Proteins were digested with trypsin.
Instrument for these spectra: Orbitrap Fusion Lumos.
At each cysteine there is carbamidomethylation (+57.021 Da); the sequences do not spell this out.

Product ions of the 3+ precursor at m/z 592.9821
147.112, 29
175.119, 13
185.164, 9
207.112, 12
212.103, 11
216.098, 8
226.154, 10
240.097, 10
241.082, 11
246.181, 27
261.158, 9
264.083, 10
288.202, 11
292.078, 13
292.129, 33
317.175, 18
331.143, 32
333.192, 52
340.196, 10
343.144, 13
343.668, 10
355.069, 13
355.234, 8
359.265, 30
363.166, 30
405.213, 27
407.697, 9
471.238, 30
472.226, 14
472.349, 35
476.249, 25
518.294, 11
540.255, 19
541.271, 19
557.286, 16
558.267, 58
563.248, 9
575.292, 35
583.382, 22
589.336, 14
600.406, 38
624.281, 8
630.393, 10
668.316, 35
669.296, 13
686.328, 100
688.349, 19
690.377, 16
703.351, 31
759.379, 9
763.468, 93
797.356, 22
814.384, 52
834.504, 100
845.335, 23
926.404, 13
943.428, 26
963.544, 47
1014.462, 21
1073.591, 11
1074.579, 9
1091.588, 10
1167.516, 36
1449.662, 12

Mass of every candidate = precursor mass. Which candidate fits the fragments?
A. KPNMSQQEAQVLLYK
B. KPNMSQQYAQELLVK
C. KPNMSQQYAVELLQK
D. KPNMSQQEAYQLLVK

KPNMSQQEAYQLLVK (D). How many b and y ions match? 16 for A, 14 for B, 12 for C and 18 for D.

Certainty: 99%
Matched peaks:
ion	m/z
y1	147.112
internal PN	212.103
internal SQ	216.098
b2	226.154
y2	246.181
internal YQ	292.129
b3	340.196
internal PNM	343.144
b6++	343.668
internal QLL	355.234
y3	359.265
internal AYQ	363.166
internal YQL	405.213
b7++	407.697
b4	471.238
y4	472.349
internal AYQL	476.249
internal YQLL	518.294
b5-H2O	540.255
b5	558.267
y5-NH3	583.382
y5	600.406
b6-H2O	668.316
b6-NH3	669.296
b6	686.328
y6	763.468
b7-NH3	797.356
b7	814.384
y7	834.504
b8-NH3	926.404
b8	943.428
y8	963.544
b9	1014.462
y9-H2O	1073.591
y9-NH3	1074.579